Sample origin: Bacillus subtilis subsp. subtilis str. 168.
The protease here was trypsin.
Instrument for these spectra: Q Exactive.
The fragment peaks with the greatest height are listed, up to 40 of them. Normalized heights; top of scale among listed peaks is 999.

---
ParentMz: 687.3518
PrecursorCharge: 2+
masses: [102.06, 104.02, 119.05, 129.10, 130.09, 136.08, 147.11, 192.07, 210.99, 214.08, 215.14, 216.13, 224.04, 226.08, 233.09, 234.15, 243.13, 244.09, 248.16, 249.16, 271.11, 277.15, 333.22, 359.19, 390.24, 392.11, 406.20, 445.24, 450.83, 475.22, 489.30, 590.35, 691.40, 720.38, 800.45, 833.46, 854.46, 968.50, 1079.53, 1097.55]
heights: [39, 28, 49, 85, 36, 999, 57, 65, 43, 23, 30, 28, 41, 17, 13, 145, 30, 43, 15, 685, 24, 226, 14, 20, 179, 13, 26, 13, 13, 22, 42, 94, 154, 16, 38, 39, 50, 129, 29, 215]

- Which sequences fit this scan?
  1. YLENYTTVGVSK 0.99

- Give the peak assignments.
  147.11 = y1; 234.15 = y2; 333.22 = y3; 390.24 = y4; 489.30 = y5; 590.35 = y6; 691.40 = y7; 854.46 = y8; 968.50 = y9; 1097.55 = y10; 277.15 = b2; 406.20 = b3; 129.10 = y1-18; 130.09 = y1-17; 216.13 = y2-18; 1079.53 = y10-18; 249.16 = a2; 215.14 = internal-LE-28; 226.08 = internal-EN-18; 243.13 = internal-LE; 244.09 = internal-EN; 359.19 = internal-TTVG; 102.06 = imm E; 136.08 = imm Y

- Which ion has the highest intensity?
  m/z 136.08 represents imm Y, namely the immonium ion of tyrosine.

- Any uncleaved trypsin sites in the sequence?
  Zero missed sites.

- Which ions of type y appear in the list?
  y1, y2, y3, y4, y5, y6, y7, y8, y9 and y10.